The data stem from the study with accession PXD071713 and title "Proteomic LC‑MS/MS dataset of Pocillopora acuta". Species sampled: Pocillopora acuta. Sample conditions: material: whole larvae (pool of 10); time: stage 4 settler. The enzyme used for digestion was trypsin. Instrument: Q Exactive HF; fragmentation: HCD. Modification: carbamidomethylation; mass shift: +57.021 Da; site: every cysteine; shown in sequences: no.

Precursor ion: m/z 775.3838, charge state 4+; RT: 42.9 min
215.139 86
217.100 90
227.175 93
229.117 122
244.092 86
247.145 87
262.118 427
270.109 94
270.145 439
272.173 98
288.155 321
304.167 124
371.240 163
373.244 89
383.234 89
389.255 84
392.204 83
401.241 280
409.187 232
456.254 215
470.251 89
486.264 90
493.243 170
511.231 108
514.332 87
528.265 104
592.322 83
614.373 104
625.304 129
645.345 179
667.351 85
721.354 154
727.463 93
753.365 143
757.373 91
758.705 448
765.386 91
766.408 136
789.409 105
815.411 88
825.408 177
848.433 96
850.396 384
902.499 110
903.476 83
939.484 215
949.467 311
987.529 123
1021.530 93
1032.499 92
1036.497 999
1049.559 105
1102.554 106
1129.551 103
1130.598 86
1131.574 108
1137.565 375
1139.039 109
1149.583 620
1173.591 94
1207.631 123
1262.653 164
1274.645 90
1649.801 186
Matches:
1. FNFFVGLPNGNNKPFMTADMEIKDVPR (99%)
PTMs: none
Elemental formula: C141H212N36O39S2
Monoisotopic mass: 3097.5154 Da
Error: -3.0 ppm
Matched intensity: 30%
Protein match: Uncharacterized protein (PMEA_00011938, A0AAU9WT10)
Location: 817-843
Stretches of unproven order: F1-N2, G6-L7, P8-K13, P14-M16, M20-I22, P26-R27
Labelled peaks: 262.118 (b2) | 272.173 (y2) | 304.167 (internal FVG) | 371.240 (y3) | 409.187 (b3) | 486.264 (y4) | 614.373 (y5) | 625.304 (internal PNGNNK) | 758.705 (y20+++) | 765.386 (b14-NH3++) | 815.411 (y22+++) | 825.408 (y14++) | 848.433 (y23+++) | 987.529 (y8) | 1102.554 (y9) | 1137.565 (y20++) | 1173.591 (y10) | 1274.645 (y11) | 1649.801 (y14)